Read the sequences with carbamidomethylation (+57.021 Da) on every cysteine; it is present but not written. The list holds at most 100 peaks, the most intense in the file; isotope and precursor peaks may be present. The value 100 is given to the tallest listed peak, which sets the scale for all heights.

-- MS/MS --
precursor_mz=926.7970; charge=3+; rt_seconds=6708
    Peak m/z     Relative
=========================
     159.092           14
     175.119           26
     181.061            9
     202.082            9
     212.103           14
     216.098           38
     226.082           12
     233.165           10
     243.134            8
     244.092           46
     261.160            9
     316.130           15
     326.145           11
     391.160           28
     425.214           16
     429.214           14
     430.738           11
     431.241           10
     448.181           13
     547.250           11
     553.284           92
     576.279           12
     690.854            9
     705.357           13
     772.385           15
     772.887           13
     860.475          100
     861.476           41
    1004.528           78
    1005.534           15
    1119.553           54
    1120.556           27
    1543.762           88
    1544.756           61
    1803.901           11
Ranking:
1. NEFGVWEIFLPNNVDGSPPIPHGSR, 90%
Chemical formula: C127H184N34O37; Monoisotopic mass: 2777.3562 Da; Precursor error: +4.7 ppm; Bonds covered: 11 of 24; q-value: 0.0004; Protein match: Glycoside hydrolase family 13 N-terminal domain-containing protein (KK1_010330, A0A151TVK3); Protein positions: 251-275; Species: Cajanus cajan; Order taken from the database: N1-E2, W6-I8, F9-L10, P11-V14, G16-S17, P18-I20, P21-S24
Labelled peaks: 159.092 = immonium W, 175.119 = y1, 212.103 = int PN, 216.098 = a2, 226.082 = b2-18, 233.165 = int IF-28, 243.134 = int EI, 244.092 = b2, 261.160 = int IF, 316.130 = int WE, 326.145 = int PNN, 391.160 = b3, 425.214 = int PNNV, 429.214 = int WEI, 430.738 = y8(2+), 431.241 = y8(2+)+i, 448.181 = b4, 547.250 = b5, 553.284 = y5, 576.279 = int WEIF, 772.385 = y15(2+), 772.887 = y15(2+)+i, 860.475 = y8, 861.476 = y8+i, 1004.528 = y10, 1005.534 = y10+i, 1119.553 = y11, 1120.556 = y11+i, 1543.762 = y15, 1544.756 = y15+i, 1803.901 = y17

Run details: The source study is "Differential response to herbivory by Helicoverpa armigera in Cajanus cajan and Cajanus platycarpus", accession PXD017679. The sample was taken from Cajanus cajan. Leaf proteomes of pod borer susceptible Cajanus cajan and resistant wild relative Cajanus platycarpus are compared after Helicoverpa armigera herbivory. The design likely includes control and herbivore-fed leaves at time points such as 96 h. Sample details: material: leaf. Digestion: trypsin. Instrument | Q Exactive HF.